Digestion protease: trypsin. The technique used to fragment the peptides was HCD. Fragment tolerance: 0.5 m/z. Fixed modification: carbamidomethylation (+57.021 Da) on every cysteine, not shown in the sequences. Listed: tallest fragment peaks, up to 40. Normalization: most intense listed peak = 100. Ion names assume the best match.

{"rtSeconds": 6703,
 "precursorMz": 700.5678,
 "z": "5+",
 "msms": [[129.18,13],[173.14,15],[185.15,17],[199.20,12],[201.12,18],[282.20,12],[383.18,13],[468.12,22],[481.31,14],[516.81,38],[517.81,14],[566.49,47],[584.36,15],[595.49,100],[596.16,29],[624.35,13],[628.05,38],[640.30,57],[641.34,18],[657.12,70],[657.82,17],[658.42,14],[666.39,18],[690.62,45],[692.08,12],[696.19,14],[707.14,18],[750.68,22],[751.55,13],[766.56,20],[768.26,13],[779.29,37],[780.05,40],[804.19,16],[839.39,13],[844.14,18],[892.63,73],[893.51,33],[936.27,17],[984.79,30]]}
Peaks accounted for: y17+++ 595.49; y17++ 892.63; y19+++ 657.12; y6 640.30; b11++ 566.49; y20+++ 690.62; y12++ 628.05; b10++ 516.81; y15++ 779.29; y19++ 984.79; b15++ 766.56; y16++ 844.14; y6 isotope 641.34; b13++ 666.39; y18++ 936.27; y11++ 584.36; b6 696.19; b9++ 481.31; y7 768.26; y8 839.39; y18+++ 624.35
Match: VDALHCPPAAVVTVTPSPEGVFSSLQAKPSPSPR (99%)
PTMs: only the fixed ones; Formula: C155H248N42O48S; Error: +1.4 ppm; Share of listed intensity explained: 67%